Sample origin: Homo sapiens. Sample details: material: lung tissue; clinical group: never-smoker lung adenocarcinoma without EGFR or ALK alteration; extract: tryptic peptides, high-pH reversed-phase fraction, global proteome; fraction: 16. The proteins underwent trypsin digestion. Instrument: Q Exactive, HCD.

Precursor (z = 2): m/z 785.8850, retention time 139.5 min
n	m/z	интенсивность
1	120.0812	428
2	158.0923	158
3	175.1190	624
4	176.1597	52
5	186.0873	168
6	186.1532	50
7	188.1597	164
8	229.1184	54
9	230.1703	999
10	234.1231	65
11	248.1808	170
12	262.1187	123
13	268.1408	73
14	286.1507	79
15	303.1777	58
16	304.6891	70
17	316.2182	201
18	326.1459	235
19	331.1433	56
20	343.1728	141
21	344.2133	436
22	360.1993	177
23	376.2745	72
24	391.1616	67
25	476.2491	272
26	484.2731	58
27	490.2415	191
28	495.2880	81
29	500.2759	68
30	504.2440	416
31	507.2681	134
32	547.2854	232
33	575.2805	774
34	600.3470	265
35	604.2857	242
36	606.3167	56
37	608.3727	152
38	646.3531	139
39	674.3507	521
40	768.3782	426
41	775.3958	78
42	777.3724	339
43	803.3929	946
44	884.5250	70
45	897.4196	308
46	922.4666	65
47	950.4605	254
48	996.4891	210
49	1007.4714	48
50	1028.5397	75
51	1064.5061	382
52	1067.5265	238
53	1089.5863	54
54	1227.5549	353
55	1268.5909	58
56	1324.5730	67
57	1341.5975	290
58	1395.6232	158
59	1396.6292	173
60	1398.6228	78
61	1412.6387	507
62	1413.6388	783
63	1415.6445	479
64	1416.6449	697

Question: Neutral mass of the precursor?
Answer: 1569.755 Da, from (m/z − 1.00728) × 2.

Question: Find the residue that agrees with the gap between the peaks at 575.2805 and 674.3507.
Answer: The interval measures 99.0702 and matches valine (V), residue mass 99.0684.

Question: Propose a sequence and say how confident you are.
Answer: (tmt)-NC(cam)AVEFNFGQR (confidence 99%)

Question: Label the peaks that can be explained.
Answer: 120.0812 imm. F, 158.0923 y1-NH3, 175.1190 y1, 186.0873 internal-GQ, 229.1184 internal-VE, 230.1703 cleaved tag, 234.1231 internal-FN-CO, 262.1187 internal-FN, 286.1507 y2-NH3, 303.1777 y2, 316.2182 a1, 331.1433 internal-C(cam)AV, 343.1728 y3-NH3, 344.2133 b1, 360.1993 y3, 391.1616 internal-EFN, 476.2491 a2, 490.2415 y4-NH3, 504.2440 b2, 507.2681 y4, 547.2854 a3, 575.2805 b3, 604.2857 y5-NH3, 646.3531 a4, 674.3507 b4, 768.3782 y6, 775.3958 a5, 777.3724 precursor-NH3²⁺, 803.3929 b5, 897.4196 y7, 922.4666 a6, 950.4605 b6, 996.4891 y8, 1064.5061 b7, 1067.5265 y9, 1227.5549 y10, 1268.5909 b9